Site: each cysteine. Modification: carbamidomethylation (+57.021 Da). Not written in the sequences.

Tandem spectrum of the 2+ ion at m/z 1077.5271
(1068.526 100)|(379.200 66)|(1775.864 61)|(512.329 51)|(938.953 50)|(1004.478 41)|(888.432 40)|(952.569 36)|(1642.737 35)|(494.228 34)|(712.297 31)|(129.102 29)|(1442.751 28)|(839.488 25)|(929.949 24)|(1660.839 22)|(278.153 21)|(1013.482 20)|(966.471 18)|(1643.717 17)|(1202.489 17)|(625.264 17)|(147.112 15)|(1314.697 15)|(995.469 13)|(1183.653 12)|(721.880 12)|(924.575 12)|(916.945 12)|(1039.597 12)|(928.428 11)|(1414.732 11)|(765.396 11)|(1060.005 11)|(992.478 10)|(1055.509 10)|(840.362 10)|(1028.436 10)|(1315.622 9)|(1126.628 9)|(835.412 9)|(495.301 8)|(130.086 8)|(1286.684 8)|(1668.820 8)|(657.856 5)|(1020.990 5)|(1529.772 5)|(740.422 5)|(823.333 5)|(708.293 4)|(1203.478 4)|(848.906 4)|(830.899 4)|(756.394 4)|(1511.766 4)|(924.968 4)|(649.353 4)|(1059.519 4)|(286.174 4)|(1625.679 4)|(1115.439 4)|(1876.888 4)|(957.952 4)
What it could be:
- (+42.01)-KKGRPMVISSGMQSMDTMK, probability 80%
- KK(+42.01)GRPMVISSGMQSMDTMK, probability 15%
The doubt is over which residue is modified.
Protein: N-acetylneuraminate-9-phosphate synthase (NANS, Q9NR45); Location: 148-166; Measured neutral mass: 2153.040 Da
Peak assignments (first sequence): 147.112 -> y1 +K, 278.153 -> y2 +M, 379.200 -> y3 +T, 494.228 -> y4 +D, 625.264 -> y5 +M, 712.297 -> y6 +S, 840.362 -> y7 +Q, 1028.436 -> y9 +GM, 1115.439 -> y10 +S, 1202.489 -> y11 +S, 1642.737 -> y15, 928.428 -> y17^2+ +GR, 992.478 -> y18^2+ +K, 512.329 -> b4, 740.422 -> b6 +PM, 839.488 -> b7 +V, 952.569 -> b8 +I, 1039.597 -> b9 +S, 1126.628 -> b10 +S, 1183.653 -> b11 +G, 1314.697 -> b12 +M, 657.856 -> b12^2+, 1442.751 -> b13 +Q, 721.880 -> b13^2+, 1529.772 -> b14 +S, 765.396 -> b14^2+, 1660.839 -> b15 +M, 1775.864 -> b16 +D, 888.432 -> b16^2+, 1876.888 -> b17 +T, 938.953 -> b17^2+, 1004.478 -> b18^2+ +M, 129.102 -> y1-18, 130.086 -> y1-17, 823.333 -> y7-17, 1625.679 -> y15-17, 495.301 -> b4-17, 649.353 -> b12-17^2+, 1511.766 -> b14-18, 756.394 -> b14-18^2+, 929.949 -> b17-18^2+, 995.469 -> b18-18^2+, 924.575 -> a8, 1068.526 -> prec-18^2+

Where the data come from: The material is from Homo sapiens. Method used for fragmentation: HCD.